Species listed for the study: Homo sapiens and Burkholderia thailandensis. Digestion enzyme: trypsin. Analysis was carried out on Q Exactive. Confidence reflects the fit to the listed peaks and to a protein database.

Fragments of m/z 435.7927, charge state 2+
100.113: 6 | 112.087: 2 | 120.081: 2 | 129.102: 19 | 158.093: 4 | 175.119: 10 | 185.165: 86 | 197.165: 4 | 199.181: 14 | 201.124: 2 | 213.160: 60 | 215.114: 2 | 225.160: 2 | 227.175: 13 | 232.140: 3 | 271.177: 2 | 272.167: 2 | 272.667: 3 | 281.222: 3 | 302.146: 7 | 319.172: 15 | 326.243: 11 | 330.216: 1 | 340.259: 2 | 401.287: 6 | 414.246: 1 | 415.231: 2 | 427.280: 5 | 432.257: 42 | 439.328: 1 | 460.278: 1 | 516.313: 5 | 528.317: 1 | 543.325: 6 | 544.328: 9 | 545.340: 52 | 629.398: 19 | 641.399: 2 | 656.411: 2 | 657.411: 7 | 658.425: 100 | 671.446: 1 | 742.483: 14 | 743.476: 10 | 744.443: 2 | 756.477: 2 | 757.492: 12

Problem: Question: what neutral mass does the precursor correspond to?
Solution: A neutral mass of 869.571 Da follows from (m/z − 1.00728) × 2.

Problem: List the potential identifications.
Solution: IVILISGR
Estimated confidence: 0.99
Next best: n/a

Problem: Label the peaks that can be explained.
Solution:
m/z 175.119: y1+
m/z 232.140: y2+
m/z 319.172: y3+
m/z 432.257: y4+
m/z 545.340: y5+
m/z 658.425: y6+
m/z 757.492: y7+
m/z 213.160: b2+
m/z 326.243: b3+
m/z 439.328: b4+
m/z 158.093: y1-NH3+
m/z 215.114: y2-NH3+
m/z 302.146: y3-NH3+
m/z 414.246: y4-H2O+
m/z 415.231: y4-NH3+
m/z 528.317: y5-NH3+
m/z 641.399: y6-NH3+
m/z 185.165: a2+
m/z 427.280: prec-NH3++
m/z 199.181: internal-IL-CO
m/z 201.124: internal-IS
m/z 227.175: internal-IL
m/z 340.259: internal-ILI
m/z 112.087: R-NH3 immonium